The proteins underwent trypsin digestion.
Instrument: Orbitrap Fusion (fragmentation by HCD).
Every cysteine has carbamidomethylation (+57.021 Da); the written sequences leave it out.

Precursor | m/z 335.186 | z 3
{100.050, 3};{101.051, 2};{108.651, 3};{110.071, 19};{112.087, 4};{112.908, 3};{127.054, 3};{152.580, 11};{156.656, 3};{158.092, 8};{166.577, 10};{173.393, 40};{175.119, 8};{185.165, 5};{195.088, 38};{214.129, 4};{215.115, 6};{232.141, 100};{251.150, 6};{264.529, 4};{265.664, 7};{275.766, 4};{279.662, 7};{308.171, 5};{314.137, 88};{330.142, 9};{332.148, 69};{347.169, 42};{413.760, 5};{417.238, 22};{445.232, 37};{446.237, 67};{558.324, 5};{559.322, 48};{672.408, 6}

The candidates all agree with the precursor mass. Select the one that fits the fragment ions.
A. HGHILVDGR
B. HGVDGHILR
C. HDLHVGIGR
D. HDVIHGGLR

Final answer: A, HGHILVDGR.

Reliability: 99%
Ion assignments: y1 +R = 175.12 | y2 +G = 232.14 | y3 +D = 347.17 | y4 +V = 446.24 | y5 +L = 559.32 | y6 +I = 672.41 | b2 +HG = 195.09 | b3 +H = 332.15 | b3(2+) = 166.58 | b4 +I = 445.23 | b5(2+) +L = 279.66 | y1-NH3 = 158.09 | y2-H2O = 214.13 | y2-NH3 = 215.12 | y3-NH3 = 330.14 | b3-H2O = 314.14 | a4 = 417.24 | internal HI = 251.15 | internal GHI = 308.17 | immonium H = 110.07 | immonium R-NH3 = 112.09